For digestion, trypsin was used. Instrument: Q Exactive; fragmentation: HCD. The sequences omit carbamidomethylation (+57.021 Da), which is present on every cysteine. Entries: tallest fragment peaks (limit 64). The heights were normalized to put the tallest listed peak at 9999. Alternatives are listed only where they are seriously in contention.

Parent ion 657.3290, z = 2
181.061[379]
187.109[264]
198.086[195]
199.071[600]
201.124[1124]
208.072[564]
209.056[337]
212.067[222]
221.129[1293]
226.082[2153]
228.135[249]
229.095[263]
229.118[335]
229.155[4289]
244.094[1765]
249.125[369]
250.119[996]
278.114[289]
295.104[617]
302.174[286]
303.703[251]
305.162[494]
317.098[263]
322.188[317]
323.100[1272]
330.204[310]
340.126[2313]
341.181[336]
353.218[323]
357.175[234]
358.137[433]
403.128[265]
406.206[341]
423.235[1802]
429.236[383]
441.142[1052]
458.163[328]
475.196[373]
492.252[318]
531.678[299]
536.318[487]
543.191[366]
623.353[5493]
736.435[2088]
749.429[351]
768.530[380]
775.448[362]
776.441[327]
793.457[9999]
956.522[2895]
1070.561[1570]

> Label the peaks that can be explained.
m/z 201.124: int LS
m/z 221.129: int TF-CO
m/z 226.082: b2-H2O
m/z 229.095: int NN
m/z 244.094: b2
m/z 249.125: int TF
m/z 250.119: int NY-CO
m/z 278.114: int NY
m/z 302.174: int SIT
m/z 305.162: y2-NH3
m/z 322.188: y2
m/z 340.126: b3-H2O
m/z 358.137: b3
m/z 406.206: y3-NH3
m/z 423.235: y3
m/z 536.318: y4
m/z 623.353: y5
m/z 736.435: y6
m/z 775.448: y7-H2O
m/z 793.457: y7
m/z 956.522: y8
m/z 1070.561: y9

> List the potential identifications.
ENNYGLSITFR
Estimated probability: 99%

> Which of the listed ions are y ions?
y2, y3, y4, y5, y6, y7, y8 and y9.

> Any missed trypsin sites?
The peptide contains none.

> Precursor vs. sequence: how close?
Error in ppm: +1.7 (calculated m/z 657.3279).